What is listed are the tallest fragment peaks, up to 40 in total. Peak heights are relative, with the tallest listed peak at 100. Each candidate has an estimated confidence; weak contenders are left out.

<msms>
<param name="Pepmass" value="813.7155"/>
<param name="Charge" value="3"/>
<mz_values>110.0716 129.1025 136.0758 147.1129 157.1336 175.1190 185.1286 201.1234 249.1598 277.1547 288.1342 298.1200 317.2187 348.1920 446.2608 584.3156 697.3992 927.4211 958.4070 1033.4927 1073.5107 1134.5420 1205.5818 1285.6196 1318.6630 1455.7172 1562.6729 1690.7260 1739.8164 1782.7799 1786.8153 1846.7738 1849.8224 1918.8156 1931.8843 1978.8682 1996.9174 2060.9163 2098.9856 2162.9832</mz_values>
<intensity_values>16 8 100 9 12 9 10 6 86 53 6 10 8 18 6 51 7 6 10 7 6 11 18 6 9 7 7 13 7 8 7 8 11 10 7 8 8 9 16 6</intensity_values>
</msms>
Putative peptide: YLALESM[+15.9949]C[+57.0215]HLATSEFSHEAVK, 99%
Molecular formula: C106H163N27O35S2
Precursor mass error: +0.0 ppm
Bond coverage: 12 of 20
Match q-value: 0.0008
Observed mass: 2438.125 Da
Fragment assignments: immonium H 110.07, y1-H2O 129.10, immonium Y 136.08, y1 147.11, int LA-CO 157.13, int LA 185.13, a2 249.16, b2 277.15, y3 317.22, b3 348.19, y4 446.26, y9 1033.49, y10 1134.54, y11 1205.58, y12 1318.66, y13 1455.72, y16 1849.82, y17 1978.87, y19-CH4SO 2098.99, y19 2162.98

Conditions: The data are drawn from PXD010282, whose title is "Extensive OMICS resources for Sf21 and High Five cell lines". The study's record names Spodoptera frugiperda and Trichoplusia ni. Sample conditions: strain: Sf21; material: cells; extract: tryptic peptides, high pH reversed-phase prefractionated; method: MaxQuant Andromeda peak list, HCD FTMS. Digest: trypsin. Fragments with a clear isotope pattern were recalculated as singly charged ions.